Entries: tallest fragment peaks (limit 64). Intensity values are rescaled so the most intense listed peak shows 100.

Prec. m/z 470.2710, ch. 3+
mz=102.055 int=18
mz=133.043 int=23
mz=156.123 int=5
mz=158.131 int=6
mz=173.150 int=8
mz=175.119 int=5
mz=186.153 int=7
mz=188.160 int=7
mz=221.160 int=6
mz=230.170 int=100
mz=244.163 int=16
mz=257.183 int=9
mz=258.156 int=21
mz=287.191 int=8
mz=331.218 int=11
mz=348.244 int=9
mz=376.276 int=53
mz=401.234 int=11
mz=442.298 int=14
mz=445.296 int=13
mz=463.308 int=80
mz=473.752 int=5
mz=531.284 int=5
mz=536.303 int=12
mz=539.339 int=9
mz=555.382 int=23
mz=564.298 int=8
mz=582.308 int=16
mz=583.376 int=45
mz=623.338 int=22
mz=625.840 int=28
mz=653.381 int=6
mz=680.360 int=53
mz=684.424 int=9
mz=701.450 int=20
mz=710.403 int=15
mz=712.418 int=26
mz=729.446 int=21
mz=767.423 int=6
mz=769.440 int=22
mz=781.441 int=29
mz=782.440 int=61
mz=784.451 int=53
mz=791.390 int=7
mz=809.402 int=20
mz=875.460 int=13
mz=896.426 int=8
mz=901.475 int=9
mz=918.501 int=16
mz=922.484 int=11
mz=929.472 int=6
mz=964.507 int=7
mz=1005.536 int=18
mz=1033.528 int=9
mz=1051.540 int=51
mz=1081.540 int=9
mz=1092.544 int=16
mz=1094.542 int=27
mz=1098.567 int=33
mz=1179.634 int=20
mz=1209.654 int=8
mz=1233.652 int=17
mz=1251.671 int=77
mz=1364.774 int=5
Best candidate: (+229.16)-TRLEGC(+57.02)SK(+229.16) - almost certain, 99%
Modifications: a TMT 6/10/11-plex tag on the N-terminus, carbamidomethylation on C6 and a TMT 6/10/11-plex tag on K8 | Chemical formula: C53[13C]8H107N15[15N]2O18S | Calculated monoisotopic mass: 1407.7910 Da | Precursor error: +0.1 ppm | Protein: Bifunctional 3'-phosphoadenosine 5'-phosphosulfate synthase 2 (PAPSS2, O95340) | Location: 308-315 | Organism: Homo sapiens | Precursor neutral mass: 1407.791 Da
Fragment annotation:
imm. E	102.055
imm. C(cam)	133.043
intact tag	230.170
b2^2	244.163
b1	331.218
y1	376.276
y2-H2O	445.296
y2	463.308
b6^2	473.752
y7-NH3^2	531.284
b3-NH3	583.376
y3	623.338
y4	680.360
a4	701.450
b4-NH3	712.418
b4	729.446
b5-NH3	769.440
y5-H2O	791.390
y5	809.402
y6	922.484
b6-NH3	929.472
a7	1005.536
b7	1033.528

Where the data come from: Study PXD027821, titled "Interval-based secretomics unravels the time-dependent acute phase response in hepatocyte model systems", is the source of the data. The analysed material came from Homo sapiens. Protease: trypsin. Note that the instrument was Q Exactive.